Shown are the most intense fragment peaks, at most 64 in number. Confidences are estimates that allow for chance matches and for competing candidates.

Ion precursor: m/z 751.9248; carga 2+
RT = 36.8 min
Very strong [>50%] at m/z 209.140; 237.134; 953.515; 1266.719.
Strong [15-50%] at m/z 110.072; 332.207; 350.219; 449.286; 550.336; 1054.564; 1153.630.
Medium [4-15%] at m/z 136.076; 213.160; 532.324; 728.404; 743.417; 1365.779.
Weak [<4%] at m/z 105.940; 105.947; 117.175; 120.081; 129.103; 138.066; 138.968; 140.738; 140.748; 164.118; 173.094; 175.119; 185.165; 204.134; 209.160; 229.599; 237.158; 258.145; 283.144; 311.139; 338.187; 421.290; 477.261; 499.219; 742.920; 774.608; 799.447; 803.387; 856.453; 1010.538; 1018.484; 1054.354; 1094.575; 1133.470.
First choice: HVIVTPGAPGVNVSR
Certainty: 99%
Other candidates: none found
Modified residues: none
Formula: C66H111N21O19
Theoretical neutral mass: 1501.8365 Da
Cleavages seen: 8 of 14
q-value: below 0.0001
Source protein: Ribonuclease (Pden_1792, A1B2Z5)
Protein's organism: Paracoccus denitrificans
Order not shown by the fragments: P6-G7, P9-S14
Assigned peaks: 175.119 [y1 +R] | 728.404 [y7] | 799.447 [y8 +A] | 953.515 [y10 +PG] | 477.261 [y10^2+] | 1054.564 [y11 +T] | 1153.630 [y12 +V] | 1266.719 [y13 +I] | 1365.779 [y14 +V] | 237.134 [b2 +HV] | 350.219 [b3 +I] | 449.286 [b4 +V] | 550.336 [b5 +T] | 332.207 [b3-H2O] | 532.324 [b5-H2O] | 209.140 [a2] | 421.290 [a4] | 742.920 [precursor-H2O^2+] | 743.417 [precursor-NH3^2+] | 185.165 [int VI-CO] | 213.160 [int VI] | 110.072 [H immonium]

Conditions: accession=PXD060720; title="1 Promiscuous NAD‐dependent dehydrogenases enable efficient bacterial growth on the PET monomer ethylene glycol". The analysed material came from Paracoccus denitrificans SD1. Sample conditions: material: cells. Digestion enzyme: trypsin. Acquisition: HCD on Orbitrap Exploris 480.